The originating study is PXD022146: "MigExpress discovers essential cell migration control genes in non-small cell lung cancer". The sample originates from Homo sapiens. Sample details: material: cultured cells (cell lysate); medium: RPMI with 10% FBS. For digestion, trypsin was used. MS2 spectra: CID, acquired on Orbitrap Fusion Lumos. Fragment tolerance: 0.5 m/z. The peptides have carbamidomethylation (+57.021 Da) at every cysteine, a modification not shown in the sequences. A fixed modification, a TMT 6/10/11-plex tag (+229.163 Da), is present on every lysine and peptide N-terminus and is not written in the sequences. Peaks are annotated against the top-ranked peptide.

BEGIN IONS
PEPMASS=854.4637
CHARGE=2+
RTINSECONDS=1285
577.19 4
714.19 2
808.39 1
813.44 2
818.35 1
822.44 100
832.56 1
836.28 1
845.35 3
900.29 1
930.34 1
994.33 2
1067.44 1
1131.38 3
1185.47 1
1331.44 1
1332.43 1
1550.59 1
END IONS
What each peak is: 714.19 [b_4] | 845.35 [parent-H2O^2+] | 900.29 [b_6] | 1131.38 [y_8] | 1185.47 [b_9]
Proposed sequence: FAEHGETLAM[+15.9949]K (0.90)
Elemental formula: C70[13C]8H124N16[15N]2O22S
Error: +3.6 ppm
Share of listed intensity explained: 8%
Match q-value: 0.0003